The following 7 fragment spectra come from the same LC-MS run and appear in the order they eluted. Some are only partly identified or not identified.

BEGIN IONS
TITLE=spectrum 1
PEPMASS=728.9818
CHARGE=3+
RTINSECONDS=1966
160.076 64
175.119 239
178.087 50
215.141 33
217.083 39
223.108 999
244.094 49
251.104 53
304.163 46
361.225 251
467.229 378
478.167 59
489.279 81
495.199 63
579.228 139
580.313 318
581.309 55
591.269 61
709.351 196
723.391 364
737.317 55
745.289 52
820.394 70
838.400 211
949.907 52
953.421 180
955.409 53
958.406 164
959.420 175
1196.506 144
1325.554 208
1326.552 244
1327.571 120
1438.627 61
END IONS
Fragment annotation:
175.12	y1
304.16	y2
467.23	y3
580.31	y4
709.35	y5
838.40	y6
953.42	y7
1196.51	y9
1325.55	y10
1438.63	y11
251.10	b2
745.29	b6
820.39	y6-18
958.41	y15-17^2
223.11	a2
244.09	QD internal
495.20	QDNH internal
1326.55	y10 isotope
Ranking:
1. SYQDNHIENEDEEIYER selected as M+2 (0.95)

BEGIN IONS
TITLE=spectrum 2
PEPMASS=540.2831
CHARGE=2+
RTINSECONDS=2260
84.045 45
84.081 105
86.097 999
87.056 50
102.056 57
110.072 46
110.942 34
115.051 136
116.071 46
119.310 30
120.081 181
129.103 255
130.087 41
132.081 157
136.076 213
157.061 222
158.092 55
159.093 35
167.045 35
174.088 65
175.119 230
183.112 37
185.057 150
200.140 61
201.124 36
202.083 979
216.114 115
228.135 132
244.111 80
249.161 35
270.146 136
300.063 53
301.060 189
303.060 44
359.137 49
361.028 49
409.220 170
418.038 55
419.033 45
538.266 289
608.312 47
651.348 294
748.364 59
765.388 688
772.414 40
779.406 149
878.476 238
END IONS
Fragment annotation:
175.12	y1
409.22	y3
538.27	y4
651.35	y5
765.39	y6
878.48	y7
202.08	b2
158.09	y1-17
748.36	y6-17
185.06	b2-17
174.09	a2
200.14	NI-28 internal
228.14	NI internal
84.05	imm E-18
86.10	imm L/I
87.06	imm N
102.06	imm E
120.08	imm F
Ranking:
1. SNINLESFR (0.99)

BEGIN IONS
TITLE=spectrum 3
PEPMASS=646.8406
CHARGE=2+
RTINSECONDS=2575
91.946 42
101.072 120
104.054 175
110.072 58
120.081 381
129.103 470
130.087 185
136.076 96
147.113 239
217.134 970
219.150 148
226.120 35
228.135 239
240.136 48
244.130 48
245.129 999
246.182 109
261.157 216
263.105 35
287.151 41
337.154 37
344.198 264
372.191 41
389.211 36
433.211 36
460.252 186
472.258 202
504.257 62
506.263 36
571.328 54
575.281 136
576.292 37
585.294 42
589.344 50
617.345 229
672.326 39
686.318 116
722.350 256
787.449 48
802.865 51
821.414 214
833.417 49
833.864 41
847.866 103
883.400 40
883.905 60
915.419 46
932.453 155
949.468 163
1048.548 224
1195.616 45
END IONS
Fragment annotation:
147.11	y1
261.16	y2
389.21	y3
460.25	y4
575.28	y5
722.35	y6
821.41	y7
949.47	y8
1048.55	y9
1195.62	y10
245.13	b2
344.20	b3
472.26	b4
571.33	b5
833.42	b7
129.10	y1-18
130.09	y1-17
244.13	y2-17
372.19	y3-17
932.45	y8-17
217.13	a2
228.14	VQ internal
263.11	FD internal
433.21	VFDA internal
101.07	imm Q
120.08	imm F
Ranking:
1. PFVQVFDAQNK (0.99)

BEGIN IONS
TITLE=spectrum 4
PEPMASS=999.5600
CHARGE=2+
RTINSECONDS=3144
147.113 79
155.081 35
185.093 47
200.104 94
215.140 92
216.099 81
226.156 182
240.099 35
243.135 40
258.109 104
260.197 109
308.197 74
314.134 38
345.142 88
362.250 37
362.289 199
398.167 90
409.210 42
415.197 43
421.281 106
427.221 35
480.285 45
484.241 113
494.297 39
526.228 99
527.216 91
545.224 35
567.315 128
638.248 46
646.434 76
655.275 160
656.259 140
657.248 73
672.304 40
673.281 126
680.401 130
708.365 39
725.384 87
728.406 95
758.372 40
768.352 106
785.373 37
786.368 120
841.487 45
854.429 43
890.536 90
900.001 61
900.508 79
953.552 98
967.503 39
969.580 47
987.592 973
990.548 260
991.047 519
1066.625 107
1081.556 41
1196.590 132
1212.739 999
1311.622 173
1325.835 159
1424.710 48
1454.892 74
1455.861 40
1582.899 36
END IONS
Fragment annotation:
147.11	y1
260.20	y2
480.29	y4
567.32	y5
680.40	y6
890.54	y8
987.59	y9
494.30	y9^2
1212.74	y11
1325.84	y12
900.00	y16^2
200.10	b2
415.20	b4
673.28	b6
786.37	b7
969.58	y9-18
398.17	b4-17
526.23	b5-18
527.22	b5-17
655.28	b6-18
656.26	b6-17
768.35	b7-18
758.37	a7
990.55	precursor-18^2
991.05	precursor-17^2
215.14	EL-28 internal
216.10	SQ internal
226.16	PK internal
243.14	EL internal
258.11	QQ[Deamidated] internal
308.20	PPI internal
345.14	SQQ[Deamidated] internal
421.28	PPIL internal
646.43	PKPPIL internal
900.51	y16^2 isotope
Ranking:
1. QASQQ[Deamidated]ELPKPPILSGYLK (0.90)
2. QASQ[Deamidated]QELPKPPILSGYLK (0.05)
The site of the modification is ambiguous.

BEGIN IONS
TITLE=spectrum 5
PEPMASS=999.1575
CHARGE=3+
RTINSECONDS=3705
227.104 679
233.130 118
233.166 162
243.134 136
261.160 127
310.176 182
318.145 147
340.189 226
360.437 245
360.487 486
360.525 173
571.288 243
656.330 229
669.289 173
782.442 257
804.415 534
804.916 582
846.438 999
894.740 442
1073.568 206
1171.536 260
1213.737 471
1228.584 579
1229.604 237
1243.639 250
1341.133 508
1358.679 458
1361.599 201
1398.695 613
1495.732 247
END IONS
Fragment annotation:
310.18	y2
571.29	y4
1243.64	y11
1358.68	y12
1495.73	y13
1171.54	y21^2
1341.13	y24^2
1398.70	b13
340.19	LPE internal
Ranking:
1. SILPELSDNNEVSTHDSSTNGLINFYK selected as M+1 (0.90)

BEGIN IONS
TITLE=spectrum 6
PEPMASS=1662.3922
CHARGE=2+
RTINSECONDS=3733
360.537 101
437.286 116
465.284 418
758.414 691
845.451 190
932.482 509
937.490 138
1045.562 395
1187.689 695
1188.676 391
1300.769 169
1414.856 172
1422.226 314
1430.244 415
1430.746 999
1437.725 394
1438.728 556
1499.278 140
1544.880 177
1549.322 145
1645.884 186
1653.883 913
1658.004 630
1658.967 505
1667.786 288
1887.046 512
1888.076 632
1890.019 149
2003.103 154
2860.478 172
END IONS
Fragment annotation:
758.41	y7
845.45	y8
932.48	y9
1045.56	y10
1187.69	y11
1300.77	y12
1544.88	y14
1887.05	y17
1430.24	y26^2
465.28	b4
937.49	b8
1437.73	b13
437.29	a4
1653.88	precursor-17^2
1430.75	y26^2 isotope
1438.73	b13 isotope
Ranking:
1. IITHPNFNGNTLDNDIMLIK[Methyl]LSSPATLNSR (0.40)
2. something unlisted (0.60)

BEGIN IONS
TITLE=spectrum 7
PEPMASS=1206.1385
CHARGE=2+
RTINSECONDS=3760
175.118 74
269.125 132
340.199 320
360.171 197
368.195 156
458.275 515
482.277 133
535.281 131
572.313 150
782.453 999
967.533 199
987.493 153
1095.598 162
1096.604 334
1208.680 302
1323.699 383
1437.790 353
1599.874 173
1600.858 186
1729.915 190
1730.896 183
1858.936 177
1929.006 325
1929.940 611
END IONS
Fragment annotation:
175.12	y1
458.28	y4
572.31	y5
782.45	y7
967.53	y9
1095.60	y10
1208.68	y11
1323.70	y12
1599.87	y14
1929.01	y17
269.13	b3
368.20	b4
535.28	b6-17
340.20	a4
1096.60	y10 isotope
Ranking:
1. GPNVLAEEYLDIQGQPINPSVR selected as M+2 (0.99)

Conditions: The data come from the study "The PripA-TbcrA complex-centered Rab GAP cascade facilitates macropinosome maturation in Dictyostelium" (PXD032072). Source species: Dictyostelium discoideum. The study identifies the PripA-TbcrA complex acting as a Rab GAP cascade during macropinosome maturation in Dictyostelium. Proteins bound to PripA-GFP were pulled down with anti-GFP beads, separated by SDS-PAGE, and each lane was cut into three slices for LC-MS/MS. The peptides result from digestion with trypsin. Instrument: Q Exactive, HCD.